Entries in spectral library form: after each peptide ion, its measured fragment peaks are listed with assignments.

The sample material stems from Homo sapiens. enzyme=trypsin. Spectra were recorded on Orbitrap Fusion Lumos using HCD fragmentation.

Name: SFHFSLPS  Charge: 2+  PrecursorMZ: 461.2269
100.112	79	?
110.071	156	imm(H)
116.071	19	?
120.081	212	imm(F)
129.102	48	?
136.076	23	?
143.118	36	?
147.113	33	?
153.102	135	?
159.092	19	?
171.113	20	?
173.128	18	internal-SL-CO
175.119	41	?
177.102	31	?
185.092	84	y2-H2O
201.106	132	?
201.123	26	internal-SL
203.103	999	y2
207.113	44	a2
229.100	58	?
229.155	54	?
233.165	60	?
234.124	21	?
243.134	23	?
255.145	53	?
257.139	35	internal-FH-CO
272.172	31	?
285.135	125	internal-FH
289.162	19	?
331.187	21	?
336.146	37	?
343.159	39	?
346.181	31	?
349.713	18	?
352.164	44	?
354.156	156	b3-H2O
359.028	21	?
372.167	351	b3
432.201	21	internal-FHF
440.229	20	?
441.226	19	?
444.225	21	?
458.250	21	?
467.240	45	?
485.251	32	internal-HFSL
491.241	38	a4
501.225	19	b4-H2O
519.235	135	b4
545.284	71	?
547.229	20	?
554.272	62	?
572.283	25	?
578.272	24	a5
588.256	294	b5-H2O
606.267	207	b5
661.368	60	?
673.346	60	?
683.329	20	?
691.356	64	a6
692.352	291	?
701.340	220	b6-H2O
703.321	18	?
719.350	106	b6
823.392	188	?
Probability correct: 90%